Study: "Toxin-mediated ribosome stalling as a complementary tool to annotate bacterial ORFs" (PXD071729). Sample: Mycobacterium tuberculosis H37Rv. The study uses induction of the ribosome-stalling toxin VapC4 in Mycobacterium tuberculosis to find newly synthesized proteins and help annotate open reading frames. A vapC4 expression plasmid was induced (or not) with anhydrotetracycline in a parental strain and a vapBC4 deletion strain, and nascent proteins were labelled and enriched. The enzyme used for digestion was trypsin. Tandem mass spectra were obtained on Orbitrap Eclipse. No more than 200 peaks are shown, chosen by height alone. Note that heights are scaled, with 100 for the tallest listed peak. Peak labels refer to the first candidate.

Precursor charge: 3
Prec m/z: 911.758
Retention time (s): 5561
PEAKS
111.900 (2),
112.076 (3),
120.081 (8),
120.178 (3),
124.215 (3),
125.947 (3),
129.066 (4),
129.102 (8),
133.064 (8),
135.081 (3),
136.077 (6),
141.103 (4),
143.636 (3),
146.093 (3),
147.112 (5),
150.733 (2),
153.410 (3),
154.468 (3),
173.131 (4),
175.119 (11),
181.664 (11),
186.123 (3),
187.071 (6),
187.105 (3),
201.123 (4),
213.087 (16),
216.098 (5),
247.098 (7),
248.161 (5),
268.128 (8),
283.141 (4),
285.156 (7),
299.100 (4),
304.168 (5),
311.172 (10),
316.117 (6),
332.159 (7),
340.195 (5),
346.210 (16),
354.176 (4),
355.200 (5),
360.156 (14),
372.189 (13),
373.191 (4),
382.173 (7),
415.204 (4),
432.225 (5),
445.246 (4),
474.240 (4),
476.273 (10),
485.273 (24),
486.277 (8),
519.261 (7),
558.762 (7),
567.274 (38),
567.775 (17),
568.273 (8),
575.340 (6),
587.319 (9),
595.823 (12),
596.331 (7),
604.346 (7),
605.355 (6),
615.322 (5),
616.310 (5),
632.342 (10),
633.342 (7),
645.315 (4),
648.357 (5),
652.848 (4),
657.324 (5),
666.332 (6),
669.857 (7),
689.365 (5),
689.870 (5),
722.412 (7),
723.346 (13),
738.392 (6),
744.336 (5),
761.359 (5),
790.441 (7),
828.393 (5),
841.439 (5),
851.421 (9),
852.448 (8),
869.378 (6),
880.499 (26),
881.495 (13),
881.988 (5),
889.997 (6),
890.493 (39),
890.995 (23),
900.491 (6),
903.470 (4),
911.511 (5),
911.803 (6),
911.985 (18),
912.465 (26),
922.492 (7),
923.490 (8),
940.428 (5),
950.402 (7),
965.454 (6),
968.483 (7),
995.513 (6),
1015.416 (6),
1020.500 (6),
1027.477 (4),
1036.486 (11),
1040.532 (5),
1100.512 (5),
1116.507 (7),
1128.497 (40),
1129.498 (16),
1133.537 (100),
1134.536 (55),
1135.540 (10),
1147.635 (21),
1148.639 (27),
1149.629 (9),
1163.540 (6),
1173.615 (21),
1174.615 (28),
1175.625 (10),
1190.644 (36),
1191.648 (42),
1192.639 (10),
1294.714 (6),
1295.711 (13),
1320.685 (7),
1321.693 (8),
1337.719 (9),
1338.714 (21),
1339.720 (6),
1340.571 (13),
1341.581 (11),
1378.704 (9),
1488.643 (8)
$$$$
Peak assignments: 120.08 -> immonium F, 136.08 -> immonium Y, 175.12 -> y(1)+, 283.14 -> internal-PAN, 360.16 -> b(6)-H2O++, 432.23 -> y(4)+, 558.76 -> y(11)-NH3++, 567.27 -> y(11)++, 567.78 -> y(11)++ M+1, 568.27 -> y(11)++ M+2, 666.33 -> y(6)+, 723.35 -> y(7)+, 744.34 -> b(12)++, 851.42 -> y(16)-NH3++, 965.45 -> y(9)+, 1015.42 -> b(8)+, 1036.49 -> y(10)+, 1100.51 -> a(9)+, 1116.51 -> y(11)-NH3+, 1128.50 -> b(9)+, 1129.50 -> b(9)+ M+1, 1133.54 -> y(11)+, 1134.54 -> y(11)+ M+1, 1135.54 -> y(11)+ M+2, 1340.57 -> b(11)+, 1341.58 -> b(11)+ M+1
What it could be:
1. TSYNDRDYLPDFIPANQGYAAADR: fairly confident
Modifications: none | Chemical formula: C120H173N33O41 | Theoretical neutral mass: 2732.2467 Da | Matched intensity: 31% | Bonds covered: 11 of 23 | Source protein: Siderophore exporter MmpL4 (mmpL4, P9WJV3) | Neutral mass: 2732.252 Da | Order taken from the database: T1-Y8, P10-D11, N16-Q17, Y19-A20, A21-D23